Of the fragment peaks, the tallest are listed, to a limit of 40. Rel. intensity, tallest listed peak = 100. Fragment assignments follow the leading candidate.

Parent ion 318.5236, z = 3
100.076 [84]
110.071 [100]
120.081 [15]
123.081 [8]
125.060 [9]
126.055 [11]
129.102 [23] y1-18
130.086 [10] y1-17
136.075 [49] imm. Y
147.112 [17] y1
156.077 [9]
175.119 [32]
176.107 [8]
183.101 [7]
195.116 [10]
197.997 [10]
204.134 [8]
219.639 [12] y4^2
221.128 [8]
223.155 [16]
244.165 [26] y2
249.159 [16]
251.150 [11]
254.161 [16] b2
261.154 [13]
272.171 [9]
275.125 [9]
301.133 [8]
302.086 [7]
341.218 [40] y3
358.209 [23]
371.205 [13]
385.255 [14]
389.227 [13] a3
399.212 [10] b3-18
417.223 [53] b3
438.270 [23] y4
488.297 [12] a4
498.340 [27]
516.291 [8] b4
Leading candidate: RPYVPPPK (confidence 99%)
Share of listed intensity explained: 39%
Neutral mass: 952.549 Da
Order not shown by the fragments: R1-P2

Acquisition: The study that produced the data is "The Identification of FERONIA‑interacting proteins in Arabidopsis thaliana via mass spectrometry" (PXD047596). Organism: Arabidopsis thaliana. The peptides come from proteins digested with trypsin. Instrument = Q Exactive HF-X; fragmentation = HCD.